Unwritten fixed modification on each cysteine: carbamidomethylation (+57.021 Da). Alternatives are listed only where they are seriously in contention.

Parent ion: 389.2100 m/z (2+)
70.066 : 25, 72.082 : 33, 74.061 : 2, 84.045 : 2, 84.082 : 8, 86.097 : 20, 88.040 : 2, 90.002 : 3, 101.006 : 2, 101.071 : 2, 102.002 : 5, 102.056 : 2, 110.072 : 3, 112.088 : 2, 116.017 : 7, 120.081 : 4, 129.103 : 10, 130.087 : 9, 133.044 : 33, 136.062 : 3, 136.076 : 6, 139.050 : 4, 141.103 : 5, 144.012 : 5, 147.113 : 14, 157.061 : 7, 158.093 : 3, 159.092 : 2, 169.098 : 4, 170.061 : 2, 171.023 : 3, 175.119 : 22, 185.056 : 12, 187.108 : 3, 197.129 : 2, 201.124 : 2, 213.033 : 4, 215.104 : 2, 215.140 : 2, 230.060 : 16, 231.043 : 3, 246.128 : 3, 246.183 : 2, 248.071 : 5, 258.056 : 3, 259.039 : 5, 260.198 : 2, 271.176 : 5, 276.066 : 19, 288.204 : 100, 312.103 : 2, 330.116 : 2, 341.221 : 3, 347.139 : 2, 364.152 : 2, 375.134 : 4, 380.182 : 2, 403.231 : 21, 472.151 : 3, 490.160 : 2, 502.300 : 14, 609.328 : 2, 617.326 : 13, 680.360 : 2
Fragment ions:
  147.113 y1
  246.183 y2
  609.328 y5
  680.360 y6
  169.098 b2
  129.103 y1-H2O
  130.087 y1-NH3
  141.103 a2
  70.066 immonium P
  72.082 immonium V
  84.045 immonium E-H2O
  84.082 immonium K-NH3
  102.056 immonium E
  120.081 immonium F
Call: PASEFVK
Confidence in the match: 0.55
Could also be: none found
Measured neutral mass: 776.405 Da

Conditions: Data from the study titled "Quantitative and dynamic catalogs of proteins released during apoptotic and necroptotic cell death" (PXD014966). Taxonomy: Homo sapiens. Experimental condition: time: 3 h; method: label-free. Digestion enzyme: trypsin. How were the ions fragmented? By HCD.